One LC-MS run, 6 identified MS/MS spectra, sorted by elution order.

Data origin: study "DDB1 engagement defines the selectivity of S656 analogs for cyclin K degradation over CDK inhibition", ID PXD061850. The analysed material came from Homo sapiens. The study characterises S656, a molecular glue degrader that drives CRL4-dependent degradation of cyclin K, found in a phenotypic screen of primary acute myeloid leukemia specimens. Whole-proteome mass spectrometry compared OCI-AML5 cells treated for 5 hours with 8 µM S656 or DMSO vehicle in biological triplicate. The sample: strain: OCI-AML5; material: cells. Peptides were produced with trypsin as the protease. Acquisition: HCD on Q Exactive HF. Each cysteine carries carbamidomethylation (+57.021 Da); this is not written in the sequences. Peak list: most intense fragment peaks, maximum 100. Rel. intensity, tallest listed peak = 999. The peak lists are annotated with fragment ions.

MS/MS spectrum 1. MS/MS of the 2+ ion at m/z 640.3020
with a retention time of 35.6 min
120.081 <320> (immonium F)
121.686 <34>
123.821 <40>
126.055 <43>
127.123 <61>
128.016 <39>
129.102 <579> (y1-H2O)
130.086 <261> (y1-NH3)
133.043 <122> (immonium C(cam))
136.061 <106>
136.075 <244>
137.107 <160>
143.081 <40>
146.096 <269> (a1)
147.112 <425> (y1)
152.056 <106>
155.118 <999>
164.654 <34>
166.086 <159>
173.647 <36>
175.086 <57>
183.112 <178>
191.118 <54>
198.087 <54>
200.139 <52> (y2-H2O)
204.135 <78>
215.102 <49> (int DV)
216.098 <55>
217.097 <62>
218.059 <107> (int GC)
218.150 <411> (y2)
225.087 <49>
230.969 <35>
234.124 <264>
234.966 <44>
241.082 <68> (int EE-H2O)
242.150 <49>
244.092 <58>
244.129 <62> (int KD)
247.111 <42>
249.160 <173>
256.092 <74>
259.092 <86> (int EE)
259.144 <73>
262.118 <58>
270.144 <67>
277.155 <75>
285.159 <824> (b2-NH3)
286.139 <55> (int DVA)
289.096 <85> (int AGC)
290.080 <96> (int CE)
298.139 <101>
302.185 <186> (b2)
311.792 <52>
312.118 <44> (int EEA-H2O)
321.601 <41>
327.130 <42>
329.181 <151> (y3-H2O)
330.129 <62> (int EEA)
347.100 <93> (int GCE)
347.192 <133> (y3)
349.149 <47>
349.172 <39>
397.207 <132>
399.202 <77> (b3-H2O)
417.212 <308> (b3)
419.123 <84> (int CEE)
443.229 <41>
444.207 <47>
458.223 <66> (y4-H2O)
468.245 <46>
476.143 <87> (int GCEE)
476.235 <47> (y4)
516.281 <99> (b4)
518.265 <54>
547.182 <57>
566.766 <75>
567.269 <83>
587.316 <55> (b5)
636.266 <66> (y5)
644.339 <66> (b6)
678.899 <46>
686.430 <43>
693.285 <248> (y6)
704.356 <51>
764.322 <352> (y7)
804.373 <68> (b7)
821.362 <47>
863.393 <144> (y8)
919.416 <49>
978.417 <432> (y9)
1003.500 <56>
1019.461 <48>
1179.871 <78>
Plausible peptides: {"[+26.0157]-FKDVAGCEEAK": "high, 90%"}
Backbone bonds with an ion: 9 of 10

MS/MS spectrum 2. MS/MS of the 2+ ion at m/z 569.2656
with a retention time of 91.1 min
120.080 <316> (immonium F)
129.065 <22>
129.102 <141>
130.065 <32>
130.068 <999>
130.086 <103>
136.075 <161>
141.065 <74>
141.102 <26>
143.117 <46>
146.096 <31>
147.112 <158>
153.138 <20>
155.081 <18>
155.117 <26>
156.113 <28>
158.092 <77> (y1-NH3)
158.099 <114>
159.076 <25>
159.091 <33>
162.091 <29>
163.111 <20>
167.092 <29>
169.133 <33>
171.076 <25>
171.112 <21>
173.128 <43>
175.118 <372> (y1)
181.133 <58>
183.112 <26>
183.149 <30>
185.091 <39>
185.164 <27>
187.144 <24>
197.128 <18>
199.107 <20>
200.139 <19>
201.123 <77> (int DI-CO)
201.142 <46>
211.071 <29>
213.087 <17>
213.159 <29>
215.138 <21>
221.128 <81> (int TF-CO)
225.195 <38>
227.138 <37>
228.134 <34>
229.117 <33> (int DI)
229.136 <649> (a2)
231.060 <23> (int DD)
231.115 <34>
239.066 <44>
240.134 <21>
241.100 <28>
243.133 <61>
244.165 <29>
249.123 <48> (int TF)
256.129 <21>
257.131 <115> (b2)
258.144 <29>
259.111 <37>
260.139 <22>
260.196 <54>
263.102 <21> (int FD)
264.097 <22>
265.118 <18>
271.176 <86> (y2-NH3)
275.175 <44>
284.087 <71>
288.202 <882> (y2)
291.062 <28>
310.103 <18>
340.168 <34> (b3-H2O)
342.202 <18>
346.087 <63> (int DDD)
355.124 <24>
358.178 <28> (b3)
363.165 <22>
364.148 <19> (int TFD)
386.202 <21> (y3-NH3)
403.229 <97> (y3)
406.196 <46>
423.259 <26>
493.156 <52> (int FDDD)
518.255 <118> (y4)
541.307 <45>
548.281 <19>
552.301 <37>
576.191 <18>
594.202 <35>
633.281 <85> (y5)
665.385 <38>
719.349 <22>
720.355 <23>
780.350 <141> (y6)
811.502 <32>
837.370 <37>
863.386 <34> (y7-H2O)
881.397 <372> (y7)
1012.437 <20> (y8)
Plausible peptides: {"[+26.0157]-VMTFDDDIR": "high, 85%", "something else": "very low, 15%"}
Backbone bonds with an ion: 8 of 8

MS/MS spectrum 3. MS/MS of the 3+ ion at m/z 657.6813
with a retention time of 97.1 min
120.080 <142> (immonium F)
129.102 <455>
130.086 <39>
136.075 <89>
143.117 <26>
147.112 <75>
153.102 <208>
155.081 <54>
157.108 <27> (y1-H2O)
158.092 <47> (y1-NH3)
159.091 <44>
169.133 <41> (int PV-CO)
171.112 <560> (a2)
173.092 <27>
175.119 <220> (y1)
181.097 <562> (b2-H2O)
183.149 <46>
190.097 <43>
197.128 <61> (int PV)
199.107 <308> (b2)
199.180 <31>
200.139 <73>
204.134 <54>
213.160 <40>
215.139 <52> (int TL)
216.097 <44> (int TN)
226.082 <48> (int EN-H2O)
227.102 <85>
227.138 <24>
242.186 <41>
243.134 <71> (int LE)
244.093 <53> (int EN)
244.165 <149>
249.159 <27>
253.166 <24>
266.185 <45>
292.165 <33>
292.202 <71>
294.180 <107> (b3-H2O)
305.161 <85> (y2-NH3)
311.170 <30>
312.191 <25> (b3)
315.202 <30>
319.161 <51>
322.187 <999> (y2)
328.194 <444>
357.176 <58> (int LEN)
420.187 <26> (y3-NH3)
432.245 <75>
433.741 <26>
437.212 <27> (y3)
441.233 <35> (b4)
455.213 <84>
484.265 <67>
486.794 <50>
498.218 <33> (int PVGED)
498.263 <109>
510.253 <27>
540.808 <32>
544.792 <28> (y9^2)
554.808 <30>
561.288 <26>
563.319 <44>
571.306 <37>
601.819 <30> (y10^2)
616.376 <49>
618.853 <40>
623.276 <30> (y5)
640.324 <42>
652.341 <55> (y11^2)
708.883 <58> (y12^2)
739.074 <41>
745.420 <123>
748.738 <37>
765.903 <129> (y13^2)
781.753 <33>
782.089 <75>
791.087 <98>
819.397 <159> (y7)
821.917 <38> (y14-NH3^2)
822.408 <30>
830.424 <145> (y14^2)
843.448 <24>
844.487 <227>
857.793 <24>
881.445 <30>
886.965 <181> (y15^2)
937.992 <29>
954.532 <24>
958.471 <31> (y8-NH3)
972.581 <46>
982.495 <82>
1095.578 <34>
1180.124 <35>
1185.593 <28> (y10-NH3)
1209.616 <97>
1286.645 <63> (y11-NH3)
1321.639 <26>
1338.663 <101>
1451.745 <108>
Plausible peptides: {"[+26.0157]-ATLENITNLRPVGEDFR": "high, 85%", "something else": "very low, 15%"}
Backbone bonds with an ion: 12 of 16

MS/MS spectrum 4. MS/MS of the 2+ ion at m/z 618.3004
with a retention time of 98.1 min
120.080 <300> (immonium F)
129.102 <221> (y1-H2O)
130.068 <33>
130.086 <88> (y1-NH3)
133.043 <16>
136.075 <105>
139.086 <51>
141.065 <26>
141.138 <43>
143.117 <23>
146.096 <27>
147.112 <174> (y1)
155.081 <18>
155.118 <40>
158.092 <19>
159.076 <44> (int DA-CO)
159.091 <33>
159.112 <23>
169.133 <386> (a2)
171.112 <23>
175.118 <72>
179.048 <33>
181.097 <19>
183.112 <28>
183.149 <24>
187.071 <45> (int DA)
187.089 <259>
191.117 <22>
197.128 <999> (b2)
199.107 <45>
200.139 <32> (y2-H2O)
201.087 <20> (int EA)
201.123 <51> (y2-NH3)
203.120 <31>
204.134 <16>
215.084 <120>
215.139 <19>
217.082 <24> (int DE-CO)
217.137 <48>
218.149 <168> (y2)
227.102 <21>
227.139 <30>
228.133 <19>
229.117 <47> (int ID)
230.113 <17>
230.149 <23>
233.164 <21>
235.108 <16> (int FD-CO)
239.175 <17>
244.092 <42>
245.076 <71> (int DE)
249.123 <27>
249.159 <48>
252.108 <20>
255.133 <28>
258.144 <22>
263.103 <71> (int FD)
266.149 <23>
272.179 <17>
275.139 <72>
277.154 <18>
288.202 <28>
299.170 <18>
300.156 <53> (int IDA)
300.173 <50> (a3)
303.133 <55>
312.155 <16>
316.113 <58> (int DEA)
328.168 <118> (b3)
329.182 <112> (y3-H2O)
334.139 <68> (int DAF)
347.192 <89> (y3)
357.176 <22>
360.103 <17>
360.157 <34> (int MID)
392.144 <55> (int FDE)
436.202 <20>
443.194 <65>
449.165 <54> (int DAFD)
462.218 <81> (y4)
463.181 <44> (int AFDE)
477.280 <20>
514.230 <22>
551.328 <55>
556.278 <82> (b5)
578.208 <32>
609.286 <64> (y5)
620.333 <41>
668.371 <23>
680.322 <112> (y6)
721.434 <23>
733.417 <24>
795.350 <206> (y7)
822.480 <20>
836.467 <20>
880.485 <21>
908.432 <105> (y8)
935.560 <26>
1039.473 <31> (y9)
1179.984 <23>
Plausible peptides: {"[+26.0157]-LGMIDAFDEAK": "high, 90%"}
Backbone bonds with an ion: 9 of 10

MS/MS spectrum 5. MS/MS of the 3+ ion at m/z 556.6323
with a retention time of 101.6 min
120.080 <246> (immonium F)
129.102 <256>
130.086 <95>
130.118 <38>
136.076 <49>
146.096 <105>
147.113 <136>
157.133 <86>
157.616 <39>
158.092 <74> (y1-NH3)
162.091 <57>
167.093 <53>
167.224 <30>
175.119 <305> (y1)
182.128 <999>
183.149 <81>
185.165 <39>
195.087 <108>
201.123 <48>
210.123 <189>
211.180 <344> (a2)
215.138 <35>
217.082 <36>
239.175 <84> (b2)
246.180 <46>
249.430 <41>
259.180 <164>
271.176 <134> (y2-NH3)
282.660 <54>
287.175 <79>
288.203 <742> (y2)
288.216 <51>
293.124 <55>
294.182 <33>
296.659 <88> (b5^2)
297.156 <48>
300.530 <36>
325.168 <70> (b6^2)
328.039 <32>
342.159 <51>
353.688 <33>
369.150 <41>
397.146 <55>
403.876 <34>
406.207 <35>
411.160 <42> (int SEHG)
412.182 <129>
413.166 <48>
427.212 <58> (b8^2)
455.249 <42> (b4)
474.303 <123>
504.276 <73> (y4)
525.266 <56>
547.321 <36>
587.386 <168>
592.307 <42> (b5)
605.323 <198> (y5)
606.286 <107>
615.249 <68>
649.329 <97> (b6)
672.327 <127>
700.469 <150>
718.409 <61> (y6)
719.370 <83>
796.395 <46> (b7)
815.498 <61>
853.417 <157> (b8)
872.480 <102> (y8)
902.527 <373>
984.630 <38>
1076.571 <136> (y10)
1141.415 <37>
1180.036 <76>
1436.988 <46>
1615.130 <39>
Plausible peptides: {"[+26.0157]-VLSEHGFGPITTDIR": "high, 90%"}
Backbone bonds with an ion: 11 of 14

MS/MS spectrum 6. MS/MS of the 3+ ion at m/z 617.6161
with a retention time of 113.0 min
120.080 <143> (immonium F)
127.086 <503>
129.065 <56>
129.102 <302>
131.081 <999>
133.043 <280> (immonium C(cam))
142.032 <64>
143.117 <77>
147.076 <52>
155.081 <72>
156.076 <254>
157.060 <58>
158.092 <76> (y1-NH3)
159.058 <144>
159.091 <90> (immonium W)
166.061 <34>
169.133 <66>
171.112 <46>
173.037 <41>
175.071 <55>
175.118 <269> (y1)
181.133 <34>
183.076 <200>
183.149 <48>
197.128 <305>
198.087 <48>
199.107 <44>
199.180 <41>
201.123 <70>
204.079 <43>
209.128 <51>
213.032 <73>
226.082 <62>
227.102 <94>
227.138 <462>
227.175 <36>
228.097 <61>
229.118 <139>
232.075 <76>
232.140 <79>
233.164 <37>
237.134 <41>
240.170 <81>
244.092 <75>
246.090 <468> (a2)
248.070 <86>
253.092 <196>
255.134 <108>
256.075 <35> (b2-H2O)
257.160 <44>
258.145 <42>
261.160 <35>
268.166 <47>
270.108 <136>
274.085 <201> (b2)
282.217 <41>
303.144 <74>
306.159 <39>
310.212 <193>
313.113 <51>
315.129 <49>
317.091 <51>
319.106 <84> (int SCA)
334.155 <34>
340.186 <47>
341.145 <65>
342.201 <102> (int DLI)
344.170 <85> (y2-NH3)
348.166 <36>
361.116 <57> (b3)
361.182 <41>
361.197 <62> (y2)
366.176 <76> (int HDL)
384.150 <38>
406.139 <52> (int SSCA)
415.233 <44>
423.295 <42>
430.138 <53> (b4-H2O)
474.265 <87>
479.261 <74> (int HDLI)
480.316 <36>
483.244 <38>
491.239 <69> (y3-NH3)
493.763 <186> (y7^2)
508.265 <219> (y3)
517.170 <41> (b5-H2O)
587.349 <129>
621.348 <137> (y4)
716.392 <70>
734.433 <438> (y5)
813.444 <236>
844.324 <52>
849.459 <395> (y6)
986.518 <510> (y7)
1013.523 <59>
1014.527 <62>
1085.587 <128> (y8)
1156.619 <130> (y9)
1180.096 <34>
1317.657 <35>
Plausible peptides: {"[+26.0157]-SCSSSCAVHDLIFWR": "high, 90%"}
Backbone bonds with an ion: 11 of 14